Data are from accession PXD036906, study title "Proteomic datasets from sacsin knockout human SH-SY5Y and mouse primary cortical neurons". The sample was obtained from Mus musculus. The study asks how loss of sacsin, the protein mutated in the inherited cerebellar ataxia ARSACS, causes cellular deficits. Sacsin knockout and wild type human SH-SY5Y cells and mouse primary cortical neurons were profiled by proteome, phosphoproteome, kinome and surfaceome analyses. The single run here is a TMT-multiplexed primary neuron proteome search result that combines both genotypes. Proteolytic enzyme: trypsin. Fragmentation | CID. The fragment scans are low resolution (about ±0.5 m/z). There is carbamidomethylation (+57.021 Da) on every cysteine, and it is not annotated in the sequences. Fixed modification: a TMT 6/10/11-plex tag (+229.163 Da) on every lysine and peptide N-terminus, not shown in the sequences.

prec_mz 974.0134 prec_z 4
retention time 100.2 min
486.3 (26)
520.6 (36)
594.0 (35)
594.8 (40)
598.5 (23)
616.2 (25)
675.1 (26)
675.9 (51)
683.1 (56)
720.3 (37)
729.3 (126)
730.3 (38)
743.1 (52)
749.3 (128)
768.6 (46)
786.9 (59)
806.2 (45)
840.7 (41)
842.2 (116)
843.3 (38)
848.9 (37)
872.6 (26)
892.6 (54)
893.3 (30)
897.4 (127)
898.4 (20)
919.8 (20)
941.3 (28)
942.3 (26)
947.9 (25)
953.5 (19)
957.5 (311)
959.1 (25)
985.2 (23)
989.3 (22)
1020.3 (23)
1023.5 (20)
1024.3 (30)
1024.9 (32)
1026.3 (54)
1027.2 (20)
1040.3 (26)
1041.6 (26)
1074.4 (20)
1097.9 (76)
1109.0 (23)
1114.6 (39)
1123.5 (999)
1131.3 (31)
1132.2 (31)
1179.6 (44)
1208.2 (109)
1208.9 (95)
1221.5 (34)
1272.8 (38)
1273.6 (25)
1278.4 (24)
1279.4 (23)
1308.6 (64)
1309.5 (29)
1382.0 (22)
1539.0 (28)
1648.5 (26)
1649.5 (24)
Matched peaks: 616.2: b4; 729.3: b5; 730.3: b5 13C; 749.3: y18(3+); 842.2: b6; 843.3: b6 13C; 941.3: y9; 1123.5: y18(2+); 1131.3: b8; 1179.6: y19(2+); 1208.2: y20(2+); 1278.4: b9; 1279.4: b9 13C; 1648.5: b13; 1649.5: b13 13C
Top hit: GDTLLLECFAEGLPTPHIQWSKPGSELPEGR
Chance of being right: 99%
Modifications: only the fixed ones | Molecular formula: C169[13C]8H276N42[15N]2O52S | Matched intensity: 46% | Backbone bonds with an ion: 9 of 30 | Protein match: Neural cell adhesion molecule L1-like protein (Chl1, P70232) | Protein's organism: Mus musculus | Observed mass: 3892.024 Da | Order not fixed by the main ion series: G1-L4, E7-C8, A10-E11, P14-K22, P23-R31